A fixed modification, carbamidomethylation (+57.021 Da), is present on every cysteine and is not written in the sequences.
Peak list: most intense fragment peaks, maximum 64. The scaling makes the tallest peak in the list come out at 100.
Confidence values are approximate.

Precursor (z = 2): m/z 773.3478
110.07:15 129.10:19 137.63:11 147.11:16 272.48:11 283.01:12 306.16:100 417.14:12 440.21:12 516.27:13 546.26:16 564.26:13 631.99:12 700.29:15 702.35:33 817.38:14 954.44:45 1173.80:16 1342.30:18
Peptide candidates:
  GFSYHHDAPLDMR 90%
Calculated monoisotopic mass: 1544.6830 Da
Error: -1.3 ppm
Cleavages seen: 5 of 12
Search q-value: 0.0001
Peak assignments: 306.16 (y_2), 954.44 (y_8), 702.35 (y_6), 546.26 (y_9^2+), 110.07 (immonium H), 817.38 (y_7)

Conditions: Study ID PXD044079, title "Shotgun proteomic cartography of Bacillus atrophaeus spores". Organism(s): Bacillus atrophaeus ATCC 9372. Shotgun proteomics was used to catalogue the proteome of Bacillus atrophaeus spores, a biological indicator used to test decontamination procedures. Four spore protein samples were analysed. The sample: strain: ATCC 9372; material: spores; extract: SDS-PAGE single band, trypsin digest. For digestion, trypsin was used. Source instrument: Q Exactive HF.